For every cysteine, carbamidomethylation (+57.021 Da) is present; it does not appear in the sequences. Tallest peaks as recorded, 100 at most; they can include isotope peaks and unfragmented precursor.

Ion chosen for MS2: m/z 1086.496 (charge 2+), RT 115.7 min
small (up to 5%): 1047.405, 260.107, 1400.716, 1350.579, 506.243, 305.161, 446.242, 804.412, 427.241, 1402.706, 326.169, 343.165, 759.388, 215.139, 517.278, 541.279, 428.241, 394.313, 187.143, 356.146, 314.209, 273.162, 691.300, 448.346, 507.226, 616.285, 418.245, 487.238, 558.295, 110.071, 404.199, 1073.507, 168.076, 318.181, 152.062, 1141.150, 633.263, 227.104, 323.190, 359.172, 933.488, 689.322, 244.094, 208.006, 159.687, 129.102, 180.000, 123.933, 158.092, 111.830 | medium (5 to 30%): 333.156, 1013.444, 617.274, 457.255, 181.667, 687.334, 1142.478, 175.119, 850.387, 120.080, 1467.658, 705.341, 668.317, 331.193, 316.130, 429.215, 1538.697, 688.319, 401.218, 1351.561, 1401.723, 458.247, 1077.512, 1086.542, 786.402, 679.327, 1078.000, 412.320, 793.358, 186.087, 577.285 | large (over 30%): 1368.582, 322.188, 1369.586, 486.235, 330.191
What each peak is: 175.12 y1 +R; 322.19 y2 +F; 679.33 y6; 793.36 y8 +GG; 850.39 y9 +G; 1013.44 y10 +Y; 507.23 y10^2+; 1142.48 y11 +E; 1368.58 y13 +PE; 1467.66 y14 +V; 1538.70 y15 +A; 186.09 b2 +QG; 333.16 b3 +F; 446.24 b4 +L; 705.34 b7 +GMA; 804.41 b8 +V; 1350.58 y13-H2O; 1351.56 y13-NH3; 168.08 b2-H2O; 316.13 b3-NH3; 429.22 b4-NH3; 486.24 b5-NH3; 616.29 b6-H2O; 617.27 b6-NH3; 687.33 b7-H2O; 688.32 b7-NH3; 786.40 b8-H2O; 158.09 a2; 305.16 a3; 418.25 a4; 1078.00 precursor-NH3^2+; 227.10 int(PE); 260.11 int(GMA); 318.18 int(GFL); 326.17 int(VPE); 356.15 int(PEE); 120.08 imm F; 323.19 y2 iso1; 487.24 b5-NH3 iso1; 689.32 b7-NH3 iso1; 1369.59 y13 iso1
Possible peptides: {"QGFLGMAVPEEYGGGGNADFR": "almost certain, 99%"}
Formula: C95H138N26O31S
Intensity explained: 68%
Bond coverage: 13 of 20
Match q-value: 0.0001
Neutral mass: 2170.977 Da

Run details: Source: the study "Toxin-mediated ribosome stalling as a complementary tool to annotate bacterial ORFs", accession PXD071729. Sample origin: Mycobacterium tuberculosis H37Rv. Peptides were generated by digestion with trypsin. The data come from Orbitrap Eclipse.